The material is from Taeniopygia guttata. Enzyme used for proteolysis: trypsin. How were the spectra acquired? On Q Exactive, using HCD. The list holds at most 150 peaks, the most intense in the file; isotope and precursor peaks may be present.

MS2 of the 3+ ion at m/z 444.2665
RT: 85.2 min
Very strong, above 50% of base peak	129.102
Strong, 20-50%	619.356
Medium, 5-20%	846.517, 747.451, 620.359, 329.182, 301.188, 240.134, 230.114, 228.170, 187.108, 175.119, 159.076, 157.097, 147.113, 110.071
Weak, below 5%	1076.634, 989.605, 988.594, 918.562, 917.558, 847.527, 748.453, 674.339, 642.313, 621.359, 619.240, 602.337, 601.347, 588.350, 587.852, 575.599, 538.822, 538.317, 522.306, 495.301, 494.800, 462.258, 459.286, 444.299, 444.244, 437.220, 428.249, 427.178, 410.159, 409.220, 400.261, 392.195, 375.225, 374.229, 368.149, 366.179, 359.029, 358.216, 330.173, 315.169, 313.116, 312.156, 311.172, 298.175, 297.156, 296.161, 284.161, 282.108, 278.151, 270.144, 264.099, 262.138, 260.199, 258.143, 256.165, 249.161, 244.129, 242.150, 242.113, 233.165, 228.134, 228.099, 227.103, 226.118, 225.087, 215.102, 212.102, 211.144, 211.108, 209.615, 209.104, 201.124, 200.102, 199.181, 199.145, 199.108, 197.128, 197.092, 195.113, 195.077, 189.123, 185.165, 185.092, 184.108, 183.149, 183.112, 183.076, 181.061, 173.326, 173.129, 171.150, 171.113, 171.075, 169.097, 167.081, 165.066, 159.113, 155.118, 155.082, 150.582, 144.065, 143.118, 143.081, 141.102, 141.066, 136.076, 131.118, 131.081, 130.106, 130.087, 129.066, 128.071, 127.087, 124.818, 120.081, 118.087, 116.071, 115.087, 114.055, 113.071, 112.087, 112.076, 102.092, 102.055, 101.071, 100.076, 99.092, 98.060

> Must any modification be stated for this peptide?
No modification to report.

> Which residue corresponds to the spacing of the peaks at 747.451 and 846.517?
With a residue mass of 99.068, valine (V) matches the gap of 99.066.

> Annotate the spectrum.
129.102	a(2)
619.356	y(5)
157.097	b(2)
230.114	internal SAA
747.451	y(6)
620.359	y(5) 13C
329.182	internal VSAA
159.076	internal SA
240.134	internal VSA-H2O
846.517	y(7)
175.119	y(1)
187.108	internal VS
228.170	a(3)
748.453	y(6) 13C
159.113	internal VS-CO
120.081	Imm-F
212.102	internal SAA-H2O
211.144	internal PI
258.143	internal VSA
130.106	a(2) 13C
538.317	y(10)^2
131.081	internal SA-CO
143.118	internal AV-CO
169.097	internal VS-H2O
183.149	internal PI-CO
409.220	y(3)
917.558	y(8)
538.822	y(10)^2 13C
171.113	internal AV
847.527	y(7) 13C
242.150	internal AAV
588.350	y(11)^2 13C
143.081	internal AA
256.165	b(3)
988.594	y(9)
587.852	y(11)^2
494.800	y(9)^2
115.087	internal AA-CO
522.306	y(4)
392.195	y(3)-NH3
374.229	y(6)^2
112.087	Imm-R-NH3
918.562	y(8) 13C
171.150	internal VV-CO
989.605	y(9) 13C
601.347	y(5)-H2O
495.301	y(9)^2 13C
199.145	internal VV
459.286	y(8)^2
141.066	internal SA-H2O
621.359	y(5) 13C2

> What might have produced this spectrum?
GVVSAAVKPIFSR - secure